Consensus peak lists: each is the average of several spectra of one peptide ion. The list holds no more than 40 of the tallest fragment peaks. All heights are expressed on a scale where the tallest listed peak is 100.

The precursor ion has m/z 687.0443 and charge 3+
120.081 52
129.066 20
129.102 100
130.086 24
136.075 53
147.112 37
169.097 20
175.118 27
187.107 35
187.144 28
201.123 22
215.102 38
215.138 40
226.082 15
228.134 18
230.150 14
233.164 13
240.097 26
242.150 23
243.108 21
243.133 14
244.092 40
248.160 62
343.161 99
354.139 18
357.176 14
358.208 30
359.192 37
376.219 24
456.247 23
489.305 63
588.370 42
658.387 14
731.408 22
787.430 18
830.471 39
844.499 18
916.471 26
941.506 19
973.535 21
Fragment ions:
  147.112 y1 +K
  248.160 y2 +T
  376.219 y3 +Q
  489.305 y4 +L
  588.370 y5 +V
  830.471 y7 +NQ
  731.408 b6
  844.499 b7 +L
  973.535 b8 +E
  129.102 y1-H2O
  130.086 y1-NH3
  230.150 y2-H2O
  358.208 y3-H2O
  359.192 y3-NH3
  941.506 y8-NH3
  201.123 a2
  215.138 internal LE-CO
  228.134 internal VQ
  242.150 internal LQ
  243.108 internal QN
  243.133 internal LE
  120.081 imm F
Sequence: IDKVQFLEQQNQVLQTK (0.99)
Matched intensity: 59%
Cleavages seen: 9 of 16

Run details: This sample is of Homo sapiens origin. Fragmentation method: HCD.